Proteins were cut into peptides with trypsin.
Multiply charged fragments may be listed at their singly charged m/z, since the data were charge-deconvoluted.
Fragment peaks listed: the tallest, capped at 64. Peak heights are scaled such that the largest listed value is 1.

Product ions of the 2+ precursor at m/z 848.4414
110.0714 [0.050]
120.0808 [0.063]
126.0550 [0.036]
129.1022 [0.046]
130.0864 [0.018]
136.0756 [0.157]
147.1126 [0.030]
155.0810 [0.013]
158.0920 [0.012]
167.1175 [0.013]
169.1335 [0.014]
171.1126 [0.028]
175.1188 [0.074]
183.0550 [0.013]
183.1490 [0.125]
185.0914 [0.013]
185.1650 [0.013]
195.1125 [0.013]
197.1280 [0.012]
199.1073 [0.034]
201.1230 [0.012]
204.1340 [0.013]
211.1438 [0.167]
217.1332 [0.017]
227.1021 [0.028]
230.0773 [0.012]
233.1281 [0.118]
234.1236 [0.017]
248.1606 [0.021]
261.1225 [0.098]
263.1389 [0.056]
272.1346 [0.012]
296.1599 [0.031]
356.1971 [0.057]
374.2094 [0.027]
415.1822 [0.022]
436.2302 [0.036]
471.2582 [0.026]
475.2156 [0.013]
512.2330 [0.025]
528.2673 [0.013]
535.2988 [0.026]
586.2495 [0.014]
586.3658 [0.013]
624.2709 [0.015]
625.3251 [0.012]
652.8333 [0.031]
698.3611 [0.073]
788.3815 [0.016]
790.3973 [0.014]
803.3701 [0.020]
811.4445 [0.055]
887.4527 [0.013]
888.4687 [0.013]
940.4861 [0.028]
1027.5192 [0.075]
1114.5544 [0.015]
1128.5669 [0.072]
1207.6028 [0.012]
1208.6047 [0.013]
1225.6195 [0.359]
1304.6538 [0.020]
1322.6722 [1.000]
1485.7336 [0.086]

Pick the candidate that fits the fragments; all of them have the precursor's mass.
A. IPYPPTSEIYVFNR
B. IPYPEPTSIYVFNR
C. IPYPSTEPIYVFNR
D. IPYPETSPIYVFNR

IPYPPTSEIYVFNR, candidate A.

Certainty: firm
Ions assigned: 120.0808 [imm F]; 136.0756 [imm Y]; 158.0920 [y1-17]; 167.1175 [internal PP-28]; 171.1126 [internal PT-28]; 175.1188 [y1]; 183.1490 [a2]; 195.1125 [internal PP]; 199.1073 [internal PT]; 211.1438 [b2]; 233.1281 [internal PY-28]; 261.1225 [internal PY]; 263.1389 [internal YV]; 272.1346 [y2-17]; 296.1599 [internal PPT]; 356.1971 [b3-18]; 374.2094 [b3]; 415.1822 [internal PTSE]; 436.2302 [y3]; 471.2582 [b4]; 512.2330 [internal PPTSE]; 528.2673 [internal PTSEI]; 535.2988 [y4]; 652.8333 [y11-18^2]; 698.3611 [y5]; 811.4445 [y6]; 940.4861 [y7]; 1027.5192 [y8]; 1128.5669 [y9]; 1207.6028 [y10-18]; 1208.6047 [y10-18 M+1]; 1225.6195 [y10]; 1304.6538 [y11-18]; 1322.6722 [y11]; 1485.7336 [y12]